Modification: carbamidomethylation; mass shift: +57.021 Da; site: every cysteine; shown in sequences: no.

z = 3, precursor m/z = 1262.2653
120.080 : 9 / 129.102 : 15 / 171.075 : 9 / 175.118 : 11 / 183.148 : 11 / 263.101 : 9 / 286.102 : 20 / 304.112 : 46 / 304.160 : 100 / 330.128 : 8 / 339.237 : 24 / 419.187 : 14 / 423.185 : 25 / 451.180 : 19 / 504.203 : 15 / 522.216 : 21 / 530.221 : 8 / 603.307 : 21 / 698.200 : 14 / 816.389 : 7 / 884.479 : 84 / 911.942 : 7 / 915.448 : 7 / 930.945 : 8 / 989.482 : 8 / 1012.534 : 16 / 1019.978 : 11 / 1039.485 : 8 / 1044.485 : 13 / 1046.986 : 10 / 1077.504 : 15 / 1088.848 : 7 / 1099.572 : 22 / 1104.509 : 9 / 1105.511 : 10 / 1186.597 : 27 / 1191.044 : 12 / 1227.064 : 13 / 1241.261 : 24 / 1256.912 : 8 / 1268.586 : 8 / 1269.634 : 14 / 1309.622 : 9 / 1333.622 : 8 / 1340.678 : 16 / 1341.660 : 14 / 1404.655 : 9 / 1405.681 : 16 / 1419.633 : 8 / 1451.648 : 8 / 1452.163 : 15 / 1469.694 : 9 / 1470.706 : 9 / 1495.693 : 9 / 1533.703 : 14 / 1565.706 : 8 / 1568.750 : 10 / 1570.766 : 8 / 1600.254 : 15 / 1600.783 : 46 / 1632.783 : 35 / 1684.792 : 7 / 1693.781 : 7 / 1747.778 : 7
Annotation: y2 at 304.160; y8 at 884.479; b3 at 304.112; y15 at 1632.783; y11 at 1186.597; a4 at 423.185; internal PIK at 339.237; y10 at 1099.572; b5 at 522.216; y5 at 603.307; b3-H2O at 286.102; b4 at 451.180; y13-CH4SO at 1340.678; y9 at 1012.534; b5-H2O at 504.203; y3 at 419.187; y12-CH4SO at 1269.634; y14 at 1533.703; b21²⁺ at 1191.044; y1 at 175.118; b10 iso1 at 1105.511; Imm-F at 120.080; b10 at 1104.509; internal DF at 263.101; y13 at 1404.655; b2-H2O at 171.075; b9 at 989.482; internal DDV at 330.128; y12 at 1333.622; b14 at 1565.706; b13-NH3 at 1419.633; b15 at 1693.781; y16 at 1747.778
Match: STDFAPIKEDFGQEKKTDDVEAM[Oxidation]SSQPALALDER, almost certain, 99%
Chemical formula: C161H254N42O61S; Precursor mass error: -1.2 ppm; Intensity explained: 64%; Bonds covered: 20 of 33; Protein's organism: Homo sapiens; Neutral mass: 3783.774 Da

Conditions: The sample is from Homo sapiens. The sample: clinical group: histologically normal; time: fetal; material: testis; extract: basic reversed-phase peptide fractionation; method: basic reversed-phase fractionation, LTQ Orbitrap Elite; fraction: 24. Protease for the digest: trypsin. Fragmentation mode: HCD.